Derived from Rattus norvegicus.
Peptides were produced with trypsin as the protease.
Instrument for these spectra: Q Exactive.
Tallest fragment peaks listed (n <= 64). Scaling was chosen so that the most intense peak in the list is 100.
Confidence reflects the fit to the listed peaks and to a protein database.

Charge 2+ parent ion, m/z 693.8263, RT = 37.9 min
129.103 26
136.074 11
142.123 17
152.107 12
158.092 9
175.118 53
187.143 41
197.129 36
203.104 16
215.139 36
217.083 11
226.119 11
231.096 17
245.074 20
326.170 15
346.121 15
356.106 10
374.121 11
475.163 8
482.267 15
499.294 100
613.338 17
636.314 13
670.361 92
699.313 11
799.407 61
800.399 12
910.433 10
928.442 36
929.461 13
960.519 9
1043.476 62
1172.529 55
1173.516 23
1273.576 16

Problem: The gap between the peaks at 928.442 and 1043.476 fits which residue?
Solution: A difference of 115.034 is observed; it matches aspartate (D), residue mass 115.027.

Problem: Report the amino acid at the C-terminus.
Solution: R = arginine.

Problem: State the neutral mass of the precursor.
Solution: 1385.638 Da, the result of (m/z minus 1.00728) times 2.

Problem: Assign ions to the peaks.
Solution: 499.294 -> y4, 670.361 -> y6, 1043.476 -> y9, 799.407 -> y7, 1172.529 -> y10, 175.118 -> y1, 187.143 -> a2, 215.139 -> b2, 928.442 -> y8, 197.129 -> b2-18, 245.074 -> int ED, 231.096 -> int TE, 613.338 -> y5, 1273.576 -> y11, 203.104 -> int TE-28, 482.267 -> y4-17, 326.170 -> b3-18, 217.083 -> int ED-28, 226.119 -> int PQ, 374.121 -> int EDE, 910.433 -> y8-18, 356.106 -> int EDE-18, 158.092 -> y1-17, 475.163 -> int TEDE

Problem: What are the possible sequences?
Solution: LTEDEEGNPQVR, high

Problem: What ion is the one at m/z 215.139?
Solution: The peak at m/z 215.139 belongs to b2, i.e. the first 2 residues (LT), charge 1+.